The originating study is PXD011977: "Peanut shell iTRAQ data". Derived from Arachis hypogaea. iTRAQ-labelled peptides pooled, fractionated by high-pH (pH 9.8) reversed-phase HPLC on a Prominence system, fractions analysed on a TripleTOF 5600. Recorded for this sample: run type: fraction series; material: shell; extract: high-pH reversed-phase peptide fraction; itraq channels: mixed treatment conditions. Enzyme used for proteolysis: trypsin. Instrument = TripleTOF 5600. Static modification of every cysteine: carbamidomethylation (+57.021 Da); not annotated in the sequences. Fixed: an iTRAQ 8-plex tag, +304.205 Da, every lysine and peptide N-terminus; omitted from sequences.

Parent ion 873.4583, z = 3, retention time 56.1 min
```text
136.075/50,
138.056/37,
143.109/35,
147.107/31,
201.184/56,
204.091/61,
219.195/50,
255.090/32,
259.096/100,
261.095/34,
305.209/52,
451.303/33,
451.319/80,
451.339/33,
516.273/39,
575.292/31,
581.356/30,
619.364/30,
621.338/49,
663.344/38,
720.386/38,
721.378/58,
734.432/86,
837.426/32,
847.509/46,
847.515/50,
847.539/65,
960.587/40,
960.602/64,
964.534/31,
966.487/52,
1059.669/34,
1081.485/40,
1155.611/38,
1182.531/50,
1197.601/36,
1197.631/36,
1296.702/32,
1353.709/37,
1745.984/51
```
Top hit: GAMGILLVYDVTDESSFNNIR
Probability correct: 0.90
Molecular formula: C108[13C]7H184N29[15N]O37S; Mass error: +6.3 ppm; Cleavages seen: 10 of 20; Order not fixed by the main ion series: G1-G4, Y9-V11, F17-R21
Assignments: 734.432 is b5; 966.487 is y8; 136.075 is Y immonium; 1182.531 is y10; 621.338 is b4; 847.509 is b6; 1081.485 is y9; 960.587 is b7; 663.344 is y5; 1059.669 is b8; 837.426 is y7